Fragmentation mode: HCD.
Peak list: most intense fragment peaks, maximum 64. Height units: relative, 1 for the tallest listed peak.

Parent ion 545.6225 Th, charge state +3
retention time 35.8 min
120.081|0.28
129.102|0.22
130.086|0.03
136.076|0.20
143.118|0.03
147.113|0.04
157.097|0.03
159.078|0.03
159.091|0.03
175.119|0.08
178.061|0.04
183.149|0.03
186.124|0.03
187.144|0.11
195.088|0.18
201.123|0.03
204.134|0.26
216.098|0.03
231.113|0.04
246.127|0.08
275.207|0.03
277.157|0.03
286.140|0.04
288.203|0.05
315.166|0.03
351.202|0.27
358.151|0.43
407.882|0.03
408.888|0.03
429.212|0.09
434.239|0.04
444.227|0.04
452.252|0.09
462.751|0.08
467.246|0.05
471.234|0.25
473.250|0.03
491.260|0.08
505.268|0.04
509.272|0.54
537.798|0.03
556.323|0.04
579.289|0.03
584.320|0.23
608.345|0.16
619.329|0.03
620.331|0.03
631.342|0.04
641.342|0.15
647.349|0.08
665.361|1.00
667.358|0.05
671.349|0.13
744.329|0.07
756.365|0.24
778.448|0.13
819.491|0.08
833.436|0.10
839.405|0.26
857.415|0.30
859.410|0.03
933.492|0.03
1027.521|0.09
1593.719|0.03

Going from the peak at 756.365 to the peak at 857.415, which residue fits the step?
A difference of 101.050 is observed; it matches threonine (T), residue mass 101.048.

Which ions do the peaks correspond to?
147.113 [y1 +K], 204.134 [y2 +G], 351.202 [y3 +F], 452.252 [y4 +T], 509.272 [y5 +G], 608.345 [y6 +V], 665.361 [y7 +G], 778.448 [y8 +L], 195.088 [b2 +GH], 358.151 [b3 +Y], 471.234 [b4 +I], 584.320 [b5 +L], 641.342 [b6 +G], 756.365 [b7 +D], 857.415 [b8 +T], 429.212 [b8^2], 1027.521 [b10 +LG], 129.102 [y1-H2O], 130.086 [y1-NH3], 186.124 [y2-H2O], 434.239 [y4-H2O], 491.260 [y5-H2O], 647.349 [y7-H2O], 839.405 [b8-H2O], 556.323 [a5], 157.097 [int GV], 159.078 [int GT], 277.157 [int YI], 286.140 [int LGD], 315.166 [int GVGT], 120.081 [Imm-F], 136.076 [Imm-Y]

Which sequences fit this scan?
1. GHYILGDTLGVGTFGK (prob. 0.99)

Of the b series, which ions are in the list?
b2, b3, b4, b5, b6, b7, b8 and b10.

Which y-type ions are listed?
y1, y2, y3, y4, y5, y6, y7 and y8.

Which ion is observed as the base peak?
It is y7 at m/z 665.361: the last 7 residues (GVGTFGK), charge 1+.

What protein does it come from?
5'-AMP-activated protein kinase catalytic subunit alpha-1 (PRKAA1, Q13131), residues 25 to 40.